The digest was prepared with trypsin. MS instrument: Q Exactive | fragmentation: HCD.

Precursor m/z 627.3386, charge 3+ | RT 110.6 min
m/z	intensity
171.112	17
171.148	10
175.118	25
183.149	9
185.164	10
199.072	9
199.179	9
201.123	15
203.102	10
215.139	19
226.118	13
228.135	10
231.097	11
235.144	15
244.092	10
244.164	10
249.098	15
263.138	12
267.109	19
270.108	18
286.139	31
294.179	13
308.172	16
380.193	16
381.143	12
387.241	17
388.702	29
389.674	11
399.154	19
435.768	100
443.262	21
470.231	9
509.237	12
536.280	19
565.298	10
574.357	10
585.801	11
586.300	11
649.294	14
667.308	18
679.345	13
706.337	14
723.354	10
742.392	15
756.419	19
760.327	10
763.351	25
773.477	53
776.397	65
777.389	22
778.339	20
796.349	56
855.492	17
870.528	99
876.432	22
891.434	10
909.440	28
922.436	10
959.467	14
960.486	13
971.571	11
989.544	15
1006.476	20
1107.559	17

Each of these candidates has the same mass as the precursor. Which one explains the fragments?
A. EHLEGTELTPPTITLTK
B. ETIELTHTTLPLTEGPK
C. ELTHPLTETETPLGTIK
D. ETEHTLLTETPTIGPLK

A
In terms of matched b and y ions, the counts are 11 for A, 3 for B, 0 for C and 1 for D.

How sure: very strong, 99%
Ions assigned: 435.77: y8++, 870.53: y8+, 796.35: b7+, 773.48: y7+, 909.44: b8+, 778.34: b7-H2O+, 215.14: LT internal, 267.11: b2+, 667.31: b6+, 387.24: y7++, 380.19: b3+, 249.10: b2-H2O+, 742.39: y14-NH3++, 649.29: b6-H2O+, 509.24: b4+, 231.10: TE internal, 389.67: b7-H2O++, 971.57: y9+, 203.10: TE-CO internal
Probable second peptide in the scan: GLHPWDGITEPNYTGPK (3+, m/z 627.98): 171.11: b2+, 244.16: y2+, 308.17: b3+, 565.30: y5+, 679.35: y6+, 763.35: b7+, 776.40: y7+, 876.43: b8+